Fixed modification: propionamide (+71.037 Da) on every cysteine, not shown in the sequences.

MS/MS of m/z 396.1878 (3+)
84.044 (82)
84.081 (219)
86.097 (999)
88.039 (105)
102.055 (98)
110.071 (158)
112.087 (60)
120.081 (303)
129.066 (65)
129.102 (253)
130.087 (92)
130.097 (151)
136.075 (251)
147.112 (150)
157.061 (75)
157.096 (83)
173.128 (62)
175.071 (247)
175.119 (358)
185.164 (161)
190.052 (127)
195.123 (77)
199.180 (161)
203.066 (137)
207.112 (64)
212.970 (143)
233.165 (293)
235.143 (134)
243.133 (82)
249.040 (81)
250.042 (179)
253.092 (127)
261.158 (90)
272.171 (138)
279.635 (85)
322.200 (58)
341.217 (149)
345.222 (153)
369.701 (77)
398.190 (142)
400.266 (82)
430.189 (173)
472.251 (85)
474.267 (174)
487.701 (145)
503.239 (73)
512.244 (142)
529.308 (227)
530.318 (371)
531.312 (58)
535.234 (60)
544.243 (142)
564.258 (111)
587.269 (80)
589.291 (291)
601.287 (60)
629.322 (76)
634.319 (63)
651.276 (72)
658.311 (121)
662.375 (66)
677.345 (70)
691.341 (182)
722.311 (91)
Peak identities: 175.119 [y1]; 651.276 [y5]; 722.311 [y6]; 430.189 [y7^2]; 487.701 [y8^2]; 544.243 [y9^2]; 658.311 [y6-64]; 398.190 [y7-64^2]; 512.244 [y9-64^2]; 535.234 [y9-18^2]; 185.164 [a2]; 84.044 [immonium E-18]; 86.097 [immonium L/I]; 88.039 [immonium D]; 102.055 [immonium E]; 110.071 [immonium H]; 112.087 [immonium R-17]
Peptide: VLDHAM[Oxidation]EAER (99%)
Elemental formula: C48H79N15O18S
Error: -2.7 ppm
Intensity explained: 33%

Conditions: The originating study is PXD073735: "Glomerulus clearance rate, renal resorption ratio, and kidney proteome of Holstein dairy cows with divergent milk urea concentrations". Taxonomy: Bos taurus. Conditions of this sample: strain: German Holstein; material: kidney cortex and medulla; medium: total mixed ration, 15% crude protein. Peptides were generated by digestion with trypsin. Acquired on Q Exactive HF.